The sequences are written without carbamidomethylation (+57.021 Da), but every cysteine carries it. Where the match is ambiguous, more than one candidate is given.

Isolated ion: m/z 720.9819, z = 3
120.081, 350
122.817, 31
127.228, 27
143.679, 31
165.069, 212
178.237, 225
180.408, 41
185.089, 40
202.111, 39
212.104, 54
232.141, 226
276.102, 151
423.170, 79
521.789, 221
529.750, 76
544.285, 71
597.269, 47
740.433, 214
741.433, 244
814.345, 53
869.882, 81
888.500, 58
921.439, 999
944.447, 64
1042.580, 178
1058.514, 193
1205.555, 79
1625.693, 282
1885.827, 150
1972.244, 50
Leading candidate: M(ox)QFICEMFHPNIYSDGR
Confidence: confident, 99%
Modified residues: oxidation on M1
Calculated mass: 2159.9227 Da
Precursor mass error: +0.5 ppm
Matched intensity: 61%
Bonds covered: 8 of 16
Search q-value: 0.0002
Protein match: Ubiquitin-conjugating enzyme E2 G2 (LOC113495798, A0A7E5VQK1)
Location: 71-87
Protein's organism: Trichoplusia ni
What each peak is:
| m/z | ion |
|---|---|
| 921.44 | y8 |
| 120.08 | immonium F |
| 1625.69 | y13 |
| 232.14 | y2 |
| 1058.51 | y9 |
| 276.10 | b2 |
| 1885.83 | y15 |
| 869.88 | y14++ |
| 1205.56 | y10 |
| 423.17 | b3 |
| 529.75 | y9++ |
| 212.10 | b2-CH4SO |
| 597.27 | y5 |

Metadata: Organisms in this study: Spodoptera frugiperda and Trichoplusia ni. The sample: strain: High Five; material: cells; extract: tryptic peptides, high pH reversed-phase prefractionated; method: MaxQuant Andromeda peak list, HCD FTMS. Digestion enzyme: trypsin. Multiply charged fragments may be listed at their singly charged m/z, since the data were charge-deconvoluted.